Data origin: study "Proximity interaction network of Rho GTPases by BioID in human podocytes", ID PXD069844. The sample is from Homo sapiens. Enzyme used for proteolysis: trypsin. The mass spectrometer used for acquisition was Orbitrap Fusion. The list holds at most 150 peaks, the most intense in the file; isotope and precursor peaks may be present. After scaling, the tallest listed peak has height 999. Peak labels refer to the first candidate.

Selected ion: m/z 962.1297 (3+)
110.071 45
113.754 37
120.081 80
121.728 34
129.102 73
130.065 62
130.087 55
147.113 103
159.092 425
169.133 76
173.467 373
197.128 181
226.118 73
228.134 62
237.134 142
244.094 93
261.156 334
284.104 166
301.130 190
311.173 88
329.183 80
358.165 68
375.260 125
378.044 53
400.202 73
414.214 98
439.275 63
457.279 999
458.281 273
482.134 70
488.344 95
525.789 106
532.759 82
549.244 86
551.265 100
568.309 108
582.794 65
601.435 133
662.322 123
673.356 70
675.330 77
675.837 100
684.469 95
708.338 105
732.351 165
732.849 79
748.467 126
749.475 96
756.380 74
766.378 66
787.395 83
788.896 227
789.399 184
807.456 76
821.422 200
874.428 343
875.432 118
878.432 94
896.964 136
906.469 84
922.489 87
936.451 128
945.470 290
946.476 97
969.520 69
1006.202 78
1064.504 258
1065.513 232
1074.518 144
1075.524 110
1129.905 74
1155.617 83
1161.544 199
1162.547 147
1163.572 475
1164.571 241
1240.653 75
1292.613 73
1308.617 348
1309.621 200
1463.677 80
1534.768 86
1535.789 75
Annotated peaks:
- y(1) +K, 147.113
- y(2) +N, 261.156
- y(4) +PV, 457.279
- y(6) +SE, 673.356
- y(7) +N, 787.395
- y(8) +S, 874.428
- y(9) +A, 945.470
- y(10) +E, 1074.518
- y(11) +S, 1161.544
- y(12) +F, 1308.617
- b(2) +VH, 237.134
- b(6), 708.338
- b(7) +L, 821.422
- b(8) +D, 936.451
- b(9) +Q, 1064.504
- b(9)++, 532.759
- b(10) +V, 1163.572
- b(11)++ +W, 675.330
- b(12) +N, 1463.677
- b(12)++, 732.351
- b(13)++ +I, 788.896
- y(1)-H2O, 129.102
- y(1)-NH3, 130.087
- y(5)-H2O, 568.309
- internal-PV-CO, 169.133
- internal-PV, 197.128
- internal-QV, 228.134
- internal-NE, 244.094
- internal-WN, 301.130
- internal-PVN, 311.173
- internal-ES[Formyl]I, 358.165
- internal-VWN, 400.202
- internal-QVW, 414.214
- Imm-H, 110.071
- Imm-F, 120.081
- Imm-W, 159.092
- y(4) isotope, 458.281
- b(11)++ isotope, 675.837
- b(12)++ isotope, 732.849
- b(13)++ isotope, 789.399
- y(8) isotope, 875.432
- y(9) isotope, 946.476
- b(9) isotope, 1065.513
- y(10) isotope, 1075.524
- y(11) isotope, 1162.547
- b(10) isotope, 1164.571
- y(12) isotope, 1309.621
Suggested sequence: VHNES[Formyl]ILDQVWNIFSEASNSEPVNK (confidence 65%)
Measured neutral mass: 2883.367 Da